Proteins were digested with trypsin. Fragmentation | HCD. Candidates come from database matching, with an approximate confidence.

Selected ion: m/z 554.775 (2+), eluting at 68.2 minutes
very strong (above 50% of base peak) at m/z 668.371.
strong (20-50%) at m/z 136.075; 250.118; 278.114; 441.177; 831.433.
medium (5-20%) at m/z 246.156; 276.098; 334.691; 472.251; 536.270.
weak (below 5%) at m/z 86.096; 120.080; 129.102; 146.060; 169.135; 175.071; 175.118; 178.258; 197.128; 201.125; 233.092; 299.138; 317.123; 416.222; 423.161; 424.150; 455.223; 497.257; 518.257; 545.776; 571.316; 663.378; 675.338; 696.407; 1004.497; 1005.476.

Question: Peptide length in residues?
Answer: 9 residues long.

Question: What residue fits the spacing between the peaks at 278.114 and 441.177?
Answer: Delta = 163.063; match: tyrosine (Y) (residue mass 163.063).

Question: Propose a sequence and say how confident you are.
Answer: {"NYYPVPEAR": "99%"}

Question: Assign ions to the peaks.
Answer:
ion	m/z
y6	668.37
a2	250.12
y7	831.43
imm Y	136.08
b3	441.18
b2	278.11
y4	472.25
y2	246.16
y6^2+	334.69
y5	571.32
y7^2+	416.22
b3-17	424.15
internal PV	197.13
b3-18	423.16
y4-17	455.22
precursor-18^2+	545.78
internal PV-28	169.14
y1	175.12

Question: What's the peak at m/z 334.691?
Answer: m/z 334.691 is identified as y6^2+, representing the last 6 residues (PVPEAR), charge 2+.